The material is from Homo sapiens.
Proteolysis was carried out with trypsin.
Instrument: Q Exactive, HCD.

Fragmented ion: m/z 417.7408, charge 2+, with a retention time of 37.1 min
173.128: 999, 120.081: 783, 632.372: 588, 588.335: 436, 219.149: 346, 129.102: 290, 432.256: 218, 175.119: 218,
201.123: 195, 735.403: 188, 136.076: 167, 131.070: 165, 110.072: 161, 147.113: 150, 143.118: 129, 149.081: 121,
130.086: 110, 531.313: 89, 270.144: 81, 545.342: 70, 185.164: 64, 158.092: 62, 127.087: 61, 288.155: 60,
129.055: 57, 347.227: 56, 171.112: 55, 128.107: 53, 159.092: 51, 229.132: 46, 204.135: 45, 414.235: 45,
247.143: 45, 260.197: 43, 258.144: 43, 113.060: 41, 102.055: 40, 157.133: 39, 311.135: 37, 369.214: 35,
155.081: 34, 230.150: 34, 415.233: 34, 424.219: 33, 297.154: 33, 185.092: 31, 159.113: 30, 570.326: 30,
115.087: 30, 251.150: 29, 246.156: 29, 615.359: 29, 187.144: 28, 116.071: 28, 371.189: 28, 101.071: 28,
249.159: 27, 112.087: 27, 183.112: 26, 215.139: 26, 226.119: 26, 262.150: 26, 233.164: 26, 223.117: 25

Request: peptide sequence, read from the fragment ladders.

The precursor ion (m/z 417.7408, charge 2+) has a neutral mass of 833.467 Da.

y series (read from the C-terminus; start 19.018, water plus a proton):
y1 147.113: +128.095 = K
y2 260.197: +113.084 = L/I
y3 347.227: +87.030 = S
y5 531.313: +184.086 = tentatively P + S, order unknown
y6 588.335: +57.022 = G
y7 735.403: +147.068 = F
From the final y ion to the whole peptide (MH+): 99.07 = V

Sequence with mass gaps: VFG(184.086 Da)SLK. L = Leu or Ile.

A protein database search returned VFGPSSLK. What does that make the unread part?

PS accounts for the 184.086 gap (calc. 184.085).
Peptide mass: 833.465 Da (calculated).

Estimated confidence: 99%
Labelled peaks: 120.081 imm F, 588.335 y(6), 219.149 a(2), 129.102 y(1)-H2O, 735.403 y(7), 147.113 y(1), 130.086 y(1)-NH3, 531.313 y(5), 347.227 y(3), 229.132 b(2)-H2O, 247.143 b(2), 260.197 y(2), 570.326 y(6)-H2O
Another precursor seems to contribute: SISISVAR [z=2] - 175.119 y(1), 201.123 b(2), 246.156 y(2), 288.155 b(3), 432.256 y(4), 545.342 y(5), 632.372 y(6)